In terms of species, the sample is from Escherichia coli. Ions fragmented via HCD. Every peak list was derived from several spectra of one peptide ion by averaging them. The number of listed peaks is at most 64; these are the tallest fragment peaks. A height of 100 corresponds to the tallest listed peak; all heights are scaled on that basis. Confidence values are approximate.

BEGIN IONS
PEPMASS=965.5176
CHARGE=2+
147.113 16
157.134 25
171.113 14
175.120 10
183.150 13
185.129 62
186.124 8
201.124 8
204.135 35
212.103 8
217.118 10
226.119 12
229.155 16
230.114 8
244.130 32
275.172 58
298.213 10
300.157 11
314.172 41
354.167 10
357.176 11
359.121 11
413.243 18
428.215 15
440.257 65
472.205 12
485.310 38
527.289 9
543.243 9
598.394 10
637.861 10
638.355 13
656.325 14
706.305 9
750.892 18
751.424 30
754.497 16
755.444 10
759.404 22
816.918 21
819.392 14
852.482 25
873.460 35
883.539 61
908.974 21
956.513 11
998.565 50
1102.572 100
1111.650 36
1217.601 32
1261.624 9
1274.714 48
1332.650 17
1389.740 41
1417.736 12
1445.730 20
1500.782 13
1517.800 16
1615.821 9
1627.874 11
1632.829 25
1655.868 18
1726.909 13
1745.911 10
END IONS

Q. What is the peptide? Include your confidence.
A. {"IALDQDYIDERLPIAGK": 0.99}

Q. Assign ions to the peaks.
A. 147.113: y1, 157.134: a2, 185.129: b2, 186.124: y2-18, 204.135: y2, 275.172: y3, 298.213: b3, 300.157: internal ALD, 357.176: internal LDQ, 359.121: internal DQD, 413.243: b4, 428.215: internal ALDQ, 472.205: internal LDQD, 485.310: y5, 598.394: y6, 637.861: y11^2, 638.355: y11^2 iso1, 656.325: b6, 750.892: y13-17^2, 754.497: y7, 759.404: y13^2, 816.918: y14^2, 819.392: b7, 873.460: y15^2, 883.539: y8, 908.974: y16^2, 956.513: precursor-18^2, 998.565: y9, 1111.650: y10, 1274.714: y11, 1332.650: b11, 1389.740: y12, 1417.736: a12, 1445.730: b12, 1500.782: y13-17, 1517.800: y13, 1627.874: a14, 1632.829: y14, 1655.868: b14, 1726.909: b15, 1745.911: y15

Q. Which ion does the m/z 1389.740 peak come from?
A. You are looking at y12 at m/z 1389.740, which corresponds to the last 12 residues (DYIDERLPIAGK), charge 1+.